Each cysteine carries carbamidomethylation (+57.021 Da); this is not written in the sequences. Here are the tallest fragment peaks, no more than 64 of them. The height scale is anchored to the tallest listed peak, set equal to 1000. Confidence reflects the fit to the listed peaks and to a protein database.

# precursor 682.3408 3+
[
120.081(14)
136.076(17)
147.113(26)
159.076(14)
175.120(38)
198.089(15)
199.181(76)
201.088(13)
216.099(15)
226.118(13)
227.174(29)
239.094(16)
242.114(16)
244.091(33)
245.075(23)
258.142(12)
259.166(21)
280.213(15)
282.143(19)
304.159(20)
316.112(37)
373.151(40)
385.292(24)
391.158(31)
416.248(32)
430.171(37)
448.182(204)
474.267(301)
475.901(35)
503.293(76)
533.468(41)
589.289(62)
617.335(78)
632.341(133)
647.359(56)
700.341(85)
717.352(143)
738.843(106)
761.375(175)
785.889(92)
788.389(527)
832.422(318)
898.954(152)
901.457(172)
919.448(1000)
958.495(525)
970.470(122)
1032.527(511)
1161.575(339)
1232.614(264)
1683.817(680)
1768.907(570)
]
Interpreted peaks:
y_1+ +R	175.12
y_2+ +E	304.16
y_4+ +AK	503.29
y_5+ +E	632.34
y_6+ +E	761.38
y_7+ +A	832.42
y_8+ +S	919.45
y_9+ +L	1032.53
y_10+ +E	1161.58
y_11+ +A	1232.61
y_13++ +DE	738.84
y_14++ +V	788.39
b_2+ +LL	227.17
a_2+	199.18
int(SA)	159.08
int(EA)	201.09
int(QD-CO)	216.10
int(QD)	244.09
int(DE)	245.08
int(DEA)	316.11
Peptide: LLQDVDEAELSAEEAKER (prob. 0.99)
Precursor error: +2.2 ppm; Share of listed intensity explained: 51%; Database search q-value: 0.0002; Source protein: Uncharacterized protein (CHLRE_12g494100v5, A0A2K3D1T9); Protein positions: 479-496; Taxon: Chlamydomonas reinhardtii

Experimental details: The sample was obtained from Chlamydomonas reinhardtii. Conditions of this sample: material: cells, membrane-enriched pellet; treatment: UV-B; time: 16 h; medium: High Salt Medium. The digestion used trypsin. Note that the instrument was Q Exactive HF.